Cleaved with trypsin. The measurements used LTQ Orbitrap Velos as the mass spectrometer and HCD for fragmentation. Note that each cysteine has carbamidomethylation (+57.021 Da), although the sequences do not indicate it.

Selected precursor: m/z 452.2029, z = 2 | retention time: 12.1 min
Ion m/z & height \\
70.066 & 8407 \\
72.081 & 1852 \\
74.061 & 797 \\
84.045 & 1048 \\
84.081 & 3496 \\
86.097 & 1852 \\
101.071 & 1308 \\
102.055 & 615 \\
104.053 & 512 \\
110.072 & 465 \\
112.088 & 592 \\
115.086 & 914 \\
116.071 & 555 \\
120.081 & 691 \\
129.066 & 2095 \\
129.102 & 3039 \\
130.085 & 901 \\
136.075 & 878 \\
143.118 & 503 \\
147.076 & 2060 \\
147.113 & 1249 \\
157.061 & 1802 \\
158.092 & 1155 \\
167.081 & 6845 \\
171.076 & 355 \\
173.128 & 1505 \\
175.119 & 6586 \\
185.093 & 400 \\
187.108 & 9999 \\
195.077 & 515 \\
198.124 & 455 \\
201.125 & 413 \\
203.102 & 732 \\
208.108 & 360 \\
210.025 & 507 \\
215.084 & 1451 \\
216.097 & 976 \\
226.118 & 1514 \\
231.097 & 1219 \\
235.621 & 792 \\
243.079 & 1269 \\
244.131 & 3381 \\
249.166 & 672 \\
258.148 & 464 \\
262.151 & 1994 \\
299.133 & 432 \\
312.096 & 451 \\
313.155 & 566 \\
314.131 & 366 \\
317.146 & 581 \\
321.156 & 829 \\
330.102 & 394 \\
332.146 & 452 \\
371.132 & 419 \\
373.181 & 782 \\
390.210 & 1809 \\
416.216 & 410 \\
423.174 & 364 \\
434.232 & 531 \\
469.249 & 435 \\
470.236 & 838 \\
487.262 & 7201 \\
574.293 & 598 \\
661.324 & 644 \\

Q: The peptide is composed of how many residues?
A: 8 residues long.

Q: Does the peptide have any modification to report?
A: Yes: cyclisation to pyroglutamate on the N-terminus.

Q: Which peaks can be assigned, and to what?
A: 175.119 (y1); 262.151 (y2); 390.210 (y3); 487.262 (y4); 244.131 (y4++); 574.293 (y5); 661.324 (y6); 243.079 (b2); 158.092 (y1-NH3); 373.181 (y3-NH3); 469.249 (y4-H2O); 470.236 (y4-NH3); 235.621 (y4-NH3++); 312.096 (b3-H2O); 84.045 (a1); 215.084 (a2); 167.081 (internal SP-H2O); 185.093 (internal SP); 198.124 (internal PQ-CO); 216.097 (internal QS); 226.118 (internal PQ); 70.066 (P immonium); 101.071 (Q immonium); 104.053 (M immonium); 112.088 (R-NH3 immonium)

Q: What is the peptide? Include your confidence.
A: (-17.03)-QMSSPQSR, probability 99%

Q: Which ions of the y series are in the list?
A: y1, y2, y3, y4, y5 and y6.